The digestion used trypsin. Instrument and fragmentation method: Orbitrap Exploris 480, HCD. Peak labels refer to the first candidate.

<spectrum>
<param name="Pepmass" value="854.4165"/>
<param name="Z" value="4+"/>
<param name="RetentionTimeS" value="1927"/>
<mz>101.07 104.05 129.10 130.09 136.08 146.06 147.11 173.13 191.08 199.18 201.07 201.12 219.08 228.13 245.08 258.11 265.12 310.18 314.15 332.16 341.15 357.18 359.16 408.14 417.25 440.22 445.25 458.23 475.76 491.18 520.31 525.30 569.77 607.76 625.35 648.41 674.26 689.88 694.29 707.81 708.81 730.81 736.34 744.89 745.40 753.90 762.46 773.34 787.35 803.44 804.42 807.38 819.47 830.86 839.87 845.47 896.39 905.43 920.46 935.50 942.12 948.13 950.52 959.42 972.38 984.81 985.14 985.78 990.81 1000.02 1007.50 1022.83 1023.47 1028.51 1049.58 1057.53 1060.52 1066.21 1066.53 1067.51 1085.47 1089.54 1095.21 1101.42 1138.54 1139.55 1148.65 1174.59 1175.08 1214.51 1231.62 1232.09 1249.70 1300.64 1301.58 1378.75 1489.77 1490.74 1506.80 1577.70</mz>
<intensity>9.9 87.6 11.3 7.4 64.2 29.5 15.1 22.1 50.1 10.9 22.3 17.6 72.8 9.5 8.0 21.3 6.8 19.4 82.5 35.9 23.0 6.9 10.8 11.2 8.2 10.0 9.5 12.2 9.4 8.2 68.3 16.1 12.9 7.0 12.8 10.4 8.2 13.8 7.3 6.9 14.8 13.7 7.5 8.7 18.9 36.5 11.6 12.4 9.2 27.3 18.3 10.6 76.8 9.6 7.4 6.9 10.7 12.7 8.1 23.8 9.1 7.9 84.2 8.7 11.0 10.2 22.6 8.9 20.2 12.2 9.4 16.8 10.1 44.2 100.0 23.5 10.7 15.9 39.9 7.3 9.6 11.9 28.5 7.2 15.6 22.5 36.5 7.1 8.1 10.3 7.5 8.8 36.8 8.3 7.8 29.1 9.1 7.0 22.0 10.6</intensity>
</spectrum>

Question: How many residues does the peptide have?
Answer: The peptide is 29 residues long.

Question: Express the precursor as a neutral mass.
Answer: The m/z less the proton mass (1.00728), all multiplied by 4, is 3413.637 Da.

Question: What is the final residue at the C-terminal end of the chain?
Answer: K = lysine.

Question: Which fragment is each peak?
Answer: y1 +K at 147.11; y2 +Y at 310.18; y4 +PL at 520.31; y5 +K at 648.41; y6 +N at 762.46; y7 +G at 819.47; y8 +M at 950.52; y8(2+) at 475.76; y9 +V at 1049.58; y9(2+) at 525.30; y10 +V at 1148.65; y11 +T at 1249.70; y11(2+) at 625.35; y12 +E at 1378.75; y12(2+) at 689.88; y13 +Q at 1506.80; y13(2+) at 753.90; y14(2+) +V at 803.44; y16(2+) +YT at 935.50; y17(2+) +E at 1000.02; y18(2+) +D at 1057.53; y20(2+) +AY at 1174.59; y21(2+) +N at 1231.62; y25(3+) at 990.81; y26(3+) +L at 1028.51; y27(3+) +I at 1066.21; y28(3+) +S at 1095.21; b2 +MS at 219.08; b3 +I at 332.16; b4 +L at 445.25; b9 at 1067.51; b10 +A at 1138.54; b10(2+) at 569.77; b11 +Y at 1301.58; b12(2+) +D at 708.81; b13(2+) +E at 773.34; y1-H2O at 129.10; y1-NH3 at 130.09; y13-NH3 at 1489.77; y13-H2O(2+) at 744.89; y13-NH3(2+) at 745.40; b2-H2O at 201.07; b3-H2O at 314.15; b15-H2O(2+) at 896.39; a2 at 191.08; a4 at 417.25; SI-CO internal at 173.13; SI internal at 201.12; VQ internal at 228.13; DE internal at 245.08; EQ internal at 258.11; YT internal at 265.12; QET-H2O internal at 341.15; VQE internal at 357.18; QET internal at 359.16; YDE internal at 408.14; TVQE internal at 458.23; Q immonium at 101.07; M immonium at 104.05; Y immonium at 136.08; y27(3+) M+1 at 1066.53

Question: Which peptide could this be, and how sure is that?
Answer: MSILEQNHNAYDEYTVQETVVMGNKPLYK
Confidence in the match: 99%
Alternative assignments: none found

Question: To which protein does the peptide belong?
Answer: Probable ATP-binding protein YbiT (Celly_2667, F0R9Y9, Cellulophaga lytica), residues 66 to 94.

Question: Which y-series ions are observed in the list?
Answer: y1, y2, y4, y5, y6, y7, y8, y9, y10, y11, y12, y13, y14, y16, y17, y18, y20, y21, y25, y26, y27 and y28.

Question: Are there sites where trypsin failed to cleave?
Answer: Count: 0.

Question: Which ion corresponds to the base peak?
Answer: For m/z 1049.58, the assignment is y9: the last 9 residues (VMGNKPLYK), charge 1+.